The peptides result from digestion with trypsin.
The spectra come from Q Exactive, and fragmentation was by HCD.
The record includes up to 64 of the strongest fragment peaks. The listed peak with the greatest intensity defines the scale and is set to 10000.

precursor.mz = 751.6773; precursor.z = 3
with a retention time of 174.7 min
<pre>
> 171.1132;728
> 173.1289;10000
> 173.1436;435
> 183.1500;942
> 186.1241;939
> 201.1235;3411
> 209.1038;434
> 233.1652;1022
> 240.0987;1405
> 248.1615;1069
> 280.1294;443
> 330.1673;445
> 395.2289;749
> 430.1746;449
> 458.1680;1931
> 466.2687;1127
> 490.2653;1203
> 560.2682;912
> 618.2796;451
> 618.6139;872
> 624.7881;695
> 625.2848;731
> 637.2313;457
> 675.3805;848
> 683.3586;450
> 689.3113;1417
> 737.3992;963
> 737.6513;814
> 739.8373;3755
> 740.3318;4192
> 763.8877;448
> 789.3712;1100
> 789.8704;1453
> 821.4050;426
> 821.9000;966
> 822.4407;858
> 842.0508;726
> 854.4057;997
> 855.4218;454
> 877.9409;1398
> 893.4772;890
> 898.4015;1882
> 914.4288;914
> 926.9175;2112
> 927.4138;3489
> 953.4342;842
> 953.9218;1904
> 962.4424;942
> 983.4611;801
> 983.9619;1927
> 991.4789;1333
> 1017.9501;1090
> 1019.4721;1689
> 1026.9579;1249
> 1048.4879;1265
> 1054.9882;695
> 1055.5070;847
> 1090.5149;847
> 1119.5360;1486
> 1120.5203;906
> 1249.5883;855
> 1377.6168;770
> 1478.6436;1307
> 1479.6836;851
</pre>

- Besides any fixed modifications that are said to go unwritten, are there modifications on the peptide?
  Yes, modified as follows: dioxidation on W5 and carbamidomethylation on C14.

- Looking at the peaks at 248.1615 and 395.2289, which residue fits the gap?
  gap=147.0674; residue=phenylalanine (F); residue mass=147.0684

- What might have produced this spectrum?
  SLEQW(+31.99)VTEEAGHLC(+57.02)DAFTK
Assignment confidence: 90%

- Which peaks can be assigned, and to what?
  173.1289 a2, 201.1235 b2, 248.1615 y2, 330.1673 b3, 395.2289 y3, 466.2687 y4, 560.2682 y10++, 624.7881 y11++, 625.2848 y11++ iso1, 689.3113 y12++, 739.8373 y13++, 789.3712 y14++, 789.8704 y14++ iso1, 854.4057 y7, 898.4015 y15++, 953.4342 y16-H2O++, 953.9218 y16-NH3++, 962.4424 y16++, 991.4789 y8, 1017.9501 y17-H2O++, 1026.9579 y17++, 1048.4879 y9, 1119.5360 y10, 1377.6168 y12, 1478.6436 y13

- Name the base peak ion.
  The m/z 173.1289 peak is a2, meaning the first 2 residues (SL), charge 1+, minus CO.

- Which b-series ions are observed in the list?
  b2 and b3.